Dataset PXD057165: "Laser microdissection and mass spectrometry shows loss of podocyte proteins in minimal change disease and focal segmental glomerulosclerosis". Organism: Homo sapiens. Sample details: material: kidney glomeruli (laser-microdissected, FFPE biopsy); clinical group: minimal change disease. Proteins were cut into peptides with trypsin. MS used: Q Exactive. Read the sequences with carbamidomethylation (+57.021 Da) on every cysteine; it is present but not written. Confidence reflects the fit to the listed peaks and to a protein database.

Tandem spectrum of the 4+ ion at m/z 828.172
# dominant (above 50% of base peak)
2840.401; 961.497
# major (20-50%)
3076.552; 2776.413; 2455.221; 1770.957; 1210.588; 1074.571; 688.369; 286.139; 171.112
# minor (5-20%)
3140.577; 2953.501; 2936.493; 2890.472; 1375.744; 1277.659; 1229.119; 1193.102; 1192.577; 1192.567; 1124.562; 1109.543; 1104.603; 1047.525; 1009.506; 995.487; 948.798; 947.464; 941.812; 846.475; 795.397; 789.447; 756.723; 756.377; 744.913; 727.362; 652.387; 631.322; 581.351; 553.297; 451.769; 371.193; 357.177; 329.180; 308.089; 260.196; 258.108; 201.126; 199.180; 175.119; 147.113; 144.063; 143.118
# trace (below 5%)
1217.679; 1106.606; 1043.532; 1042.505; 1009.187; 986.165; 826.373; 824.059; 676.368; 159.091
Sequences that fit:
1) VADALTNAVAHVDDM(ox)PNALSALSDLHAHK(fo)LR	medium, 75%
2) VADALTNAVAHVDDMP(ox)NALSALSDLHAHK(fo)LR	very low, 5%
Same sequence; the site is what is uncertain.
From protein: Hemoglobin subunit alpha (HBA1, P69905)
Position in protein: 63-93
Species: Homo sapiens
Neutral mass: 3308.659 Da
Fragment assignments for the first candidate: 2840.401 is y26+, 1770.957 is y16+, 2455.221 is y22+, 286.139 is b3+, 688.369 is y12++, 2776.413 is y26-CH4SO+, 171.112 is b2+, 1192.577 is y21++, 143.118 is a2+, 789.447 is y6+, 357.177 is b4+, 1375.744 is y12+, 2936.493 is y27-NH3+, 947.464 is y26+++, 652.387 is y5+, 581.351 is y4+, 2953.501 is y27+, 795.397 is y21+++, 1277.659 is b13+, 744.913 is y13++, 258.108 is int ADA, 1104.603 is y9+, 553.297 is b6-H2O+, 175.119 is y1+, 371.193 is int ADAL, 329.180 is a4+, 451.769 is y7++, 1217.679 is y10+